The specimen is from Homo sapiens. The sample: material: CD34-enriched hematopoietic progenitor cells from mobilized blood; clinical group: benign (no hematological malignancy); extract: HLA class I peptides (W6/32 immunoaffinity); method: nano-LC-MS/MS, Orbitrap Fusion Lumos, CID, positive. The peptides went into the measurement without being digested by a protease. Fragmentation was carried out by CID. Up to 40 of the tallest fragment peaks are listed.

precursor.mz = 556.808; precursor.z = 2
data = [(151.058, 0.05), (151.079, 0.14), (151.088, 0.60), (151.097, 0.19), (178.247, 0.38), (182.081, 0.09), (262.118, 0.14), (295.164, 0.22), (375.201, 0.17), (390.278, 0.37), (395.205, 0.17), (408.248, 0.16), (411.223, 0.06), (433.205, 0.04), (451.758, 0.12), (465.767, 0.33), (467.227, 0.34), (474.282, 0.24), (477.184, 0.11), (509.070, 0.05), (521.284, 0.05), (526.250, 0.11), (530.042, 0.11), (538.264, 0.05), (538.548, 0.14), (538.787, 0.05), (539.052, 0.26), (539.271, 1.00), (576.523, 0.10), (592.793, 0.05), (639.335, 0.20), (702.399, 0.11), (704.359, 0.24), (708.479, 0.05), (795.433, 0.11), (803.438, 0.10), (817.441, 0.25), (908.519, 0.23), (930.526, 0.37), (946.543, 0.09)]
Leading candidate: [Gln->pyro-Glu]-QVVTDLRLW [99%]
PTMs: cyclisation to pyroglutamate on the N-terminus; Molecular formula: C52H81N13O14; Explained intensity: 17%; Backbone bonds with an ion: 7 of 8; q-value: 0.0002; Protein: Argininosuccinate lyase (ASL, P04424); Organism: Homo sapiens; Residues whose order the peaks leave open: Q1-V2
Peak assignments: 411.223 (b4); 451.758 (y7^2); 474.282 (y3); 526.250 (b5); 639.335 (b6); 702.399 (y5); 795.433 (b7); 803.438 (y6); 908.519 (b8)